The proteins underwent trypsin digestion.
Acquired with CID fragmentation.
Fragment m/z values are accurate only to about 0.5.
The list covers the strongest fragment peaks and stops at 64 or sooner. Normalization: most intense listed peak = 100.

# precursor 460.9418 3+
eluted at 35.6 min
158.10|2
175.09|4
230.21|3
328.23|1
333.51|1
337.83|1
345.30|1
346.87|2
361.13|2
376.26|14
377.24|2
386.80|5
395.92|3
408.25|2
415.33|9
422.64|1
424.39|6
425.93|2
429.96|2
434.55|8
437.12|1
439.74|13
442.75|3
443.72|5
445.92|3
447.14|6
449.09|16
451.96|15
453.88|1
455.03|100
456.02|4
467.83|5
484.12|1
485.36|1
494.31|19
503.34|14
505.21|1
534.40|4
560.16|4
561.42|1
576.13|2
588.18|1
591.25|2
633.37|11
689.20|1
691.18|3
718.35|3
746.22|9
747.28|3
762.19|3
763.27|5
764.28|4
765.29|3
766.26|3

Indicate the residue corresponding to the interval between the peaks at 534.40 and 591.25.
They sit 56.85 apart, and that matches glycine (G) (residue mass 57.02).

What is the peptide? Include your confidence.
[TMT6plex]-STAVTTGSAK[TMT6plex]
Match probability: 99%

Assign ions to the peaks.
y5(2+) at 346.87, y1 at 376.26, y1+i at 377.24, b6(2+) at 395.92, b7-H2O(2+) at 415.33, b7(2+) at 424.39, prec-H2O(3+) at 455.03, b8(2+) at 467.83, b9-H2O(2+) at 494.31, b9(2+) at 503.34, y3 at 534.40, y4 at 591.25

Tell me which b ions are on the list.
b6, b7, b8 and b9.

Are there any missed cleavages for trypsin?
It has none.

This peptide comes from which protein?
RNA-binding protein Raly (Raly, Q64012), residues 170 to 179.